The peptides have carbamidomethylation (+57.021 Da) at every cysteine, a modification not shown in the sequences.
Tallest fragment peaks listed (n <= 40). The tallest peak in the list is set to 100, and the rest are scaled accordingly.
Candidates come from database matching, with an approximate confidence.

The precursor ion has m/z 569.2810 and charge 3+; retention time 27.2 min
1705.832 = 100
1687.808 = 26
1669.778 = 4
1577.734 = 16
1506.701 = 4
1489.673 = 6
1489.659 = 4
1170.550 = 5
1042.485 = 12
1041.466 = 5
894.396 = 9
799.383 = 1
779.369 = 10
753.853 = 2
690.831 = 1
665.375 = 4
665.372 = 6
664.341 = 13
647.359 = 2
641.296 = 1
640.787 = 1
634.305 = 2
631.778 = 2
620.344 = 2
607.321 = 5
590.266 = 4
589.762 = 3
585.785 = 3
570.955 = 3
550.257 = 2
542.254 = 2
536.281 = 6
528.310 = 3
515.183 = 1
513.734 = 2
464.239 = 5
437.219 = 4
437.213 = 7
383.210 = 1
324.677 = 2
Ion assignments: 324.68 b6-NH3++, 437.21 y3, 464.24 b8++, 528.31 b5, 536.28 y4, 550.26 b10++, 585.79 b11++, 589.76 y10++, 590.27 y10++ M+1, 607.32 y5, 631.78 y11-NH3++, 647.36 b6-H2O, 664.34 y6, 665.37 b6, 753.85 y13++, 779.37 y7, 894.40 y8, 1041.47 y9, 1042.49 b9, 1170.55 b11, 1489.67 y13-NH3, 1506.70 y13, 1577.73 y14, 1705.83 precursor
Possible peptides:
* KAQVTHFDDGAVFDR	0.99
PTMs: none
Elemental formula: C75H112N22O24
Calculated monoisotopic mass: 1704.8220 Da
Error: -0.5 ppm
Explained intensity: 80%
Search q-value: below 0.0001
From protein: ABC-type sulfate transport system, periplasmic component (CCNA_00288, A0A0H3C475)
Residues: 330-344
Organism: Caulobacter vibrioides
Neutral mass: 1704.821 Da
Order not shown by the fragments: Q3-T5, F13-R15

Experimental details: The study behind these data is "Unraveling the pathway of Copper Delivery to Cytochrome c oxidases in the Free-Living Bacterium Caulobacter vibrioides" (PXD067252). Sample species: Caulobacter vibrioides NA1000. The digest was prepared with trypsin. Acquisition was done on timsTOF Pro.